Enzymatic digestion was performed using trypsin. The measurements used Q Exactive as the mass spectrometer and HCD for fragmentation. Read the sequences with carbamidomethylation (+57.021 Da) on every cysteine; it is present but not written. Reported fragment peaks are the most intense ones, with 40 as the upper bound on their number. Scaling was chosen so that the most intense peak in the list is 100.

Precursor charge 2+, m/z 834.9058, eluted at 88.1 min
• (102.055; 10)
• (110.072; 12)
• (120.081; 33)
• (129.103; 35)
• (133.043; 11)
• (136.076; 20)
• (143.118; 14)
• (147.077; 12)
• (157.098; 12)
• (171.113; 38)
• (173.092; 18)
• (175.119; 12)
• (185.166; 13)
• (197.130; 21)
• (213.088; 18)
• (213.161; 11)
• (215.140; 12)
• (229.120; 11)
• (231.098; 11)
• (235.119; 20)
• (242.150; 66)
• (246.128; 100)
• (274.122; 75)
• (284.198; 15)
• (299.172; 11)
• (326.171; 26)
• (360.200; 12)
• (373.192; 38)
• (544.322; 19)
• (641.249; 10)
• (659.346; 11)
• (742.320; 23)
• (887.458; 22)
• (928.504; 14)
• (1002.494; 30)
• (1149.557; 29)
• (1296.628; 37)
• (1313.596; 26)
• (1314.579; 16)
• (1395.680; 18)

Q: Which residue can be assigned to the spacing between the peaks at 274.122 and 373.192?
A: That is a gap of 99.070, so it matches valine (V) (residue mass 99.068).

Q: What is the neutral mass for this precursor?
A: By the relation M = (m/z − 1.00728) × 2, M is 1667.797 Da.

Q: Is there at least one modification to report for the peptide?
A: No, nothing to report.

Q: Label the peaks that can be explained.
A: 102.055 (immonium E), 120.081 (immonium F), 133.043 (a(1)), 143.118 (IG-CO internal), 171.113 (IG internal), 175.119 (y(1)), 185.166 (IV-CO internal), 213.161 (IV internal), 229.120 (EV internal), 242.150 (AIG internal), 246.128 (a(2)), 274.122 (b(2)), 299.172 (AIGG internal), 360.200 (y(4)), 373.192 (b(3)), 544.322 (y(6)), 659.346 (y(7)), 887.458 (y(9)), 1002.494 (y(10)), 1149.557 (y(11)), 1296.628 (y(12)), 1395.680 (y(13))

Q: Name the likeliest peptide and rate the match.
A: CIVFFDEVDAIGGAR
Estimated confidence: 0.99

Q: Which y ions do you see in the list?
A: y1, y4, y6, y7, y9, y10, y11, y12 and y13.